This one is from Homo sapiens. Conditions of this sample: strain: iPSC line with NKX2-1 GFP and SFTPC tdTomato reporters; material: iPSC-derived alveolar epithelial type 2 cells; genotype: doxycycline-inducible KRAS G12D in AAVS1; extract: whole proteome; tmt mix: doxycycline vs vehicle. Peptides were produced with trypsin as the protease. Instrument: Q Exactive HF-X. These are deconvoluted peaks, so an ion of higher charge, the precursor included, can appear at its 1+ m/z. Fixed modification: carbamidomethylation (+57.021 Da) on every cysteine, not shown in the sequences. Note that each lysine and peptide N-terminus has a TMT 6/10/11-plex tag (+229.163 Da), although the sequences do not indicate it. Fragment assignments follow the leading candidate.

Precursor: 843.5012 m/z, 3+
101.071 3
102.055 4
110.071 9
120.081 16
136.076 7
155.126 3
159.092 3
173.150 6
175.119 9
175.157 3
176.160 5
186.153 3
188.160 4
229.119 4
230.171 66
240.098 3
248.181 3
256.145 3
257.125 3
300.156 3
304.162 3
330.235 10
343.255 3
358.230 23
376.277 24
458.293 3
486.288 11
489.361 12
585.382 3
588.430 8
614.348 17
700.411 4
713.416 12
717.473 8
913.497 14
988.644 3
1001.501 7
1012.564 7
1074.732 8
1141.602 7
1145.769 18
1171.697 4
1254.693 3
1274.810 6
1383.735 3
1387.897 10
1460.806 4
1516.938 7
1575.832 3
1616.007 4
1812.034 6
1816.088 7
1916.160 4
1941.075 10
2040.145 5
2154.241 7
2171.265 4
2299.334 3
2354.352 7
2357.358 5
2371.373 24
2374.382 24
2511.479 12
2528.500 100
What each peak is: 376.28 -> y1 +K; 489.36 -> y2 +L; 588.43 -> y3 +V; 717.47 -> y4 +E; 1074.73 -> y5 +K; 1145.77 -> y6 +A; 1274.81 -> y7 +E; 1387.90 -> y8 +L; 1516.94 -> y9 +E; 1616.01 -> y10 +V; 1816.09 -> y12 +EA; 2171.27 -> y15 +QQV; 358.23 -> b1 +Q; 486.29 -> b2 +Q; 614.35 -> b3 +Q; 713.42 -> b4 +V; 913.50 -> b6 +EA; 1012.56 -> b7 +V; 1141.60 -> b8 +E; 1254.69 -> b9 +L; 1383.74 -> b10 +E; 1812.03 -> b12 +AK; 1941.08 -> b13 +E; 2040.15 -> b14 +V; 2154.24 -> y15-NH3; 330.24 -> a1; 458.29 -> a2; 2528.50 -> prec; 229.12 -> VE internal; 257.13 -> QQ internal; 300.16 -> VEA internal; 101.07 -> Imm-Q; 102.06 -> Imm-E; 230.17 -> whole tag
Best hit: QQQVEAVELEAKEVLK
Conf.: high
Formula: C104[13C]12H197N24[15N]3O34; Theoretical neutral mass: 2527.4830 Da; Error: -0.5 ppm; Matched intensity: 70%; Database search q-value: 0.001; Protein: Kinectin (KTN1, Q86UP2); Protein positions: 1062-1077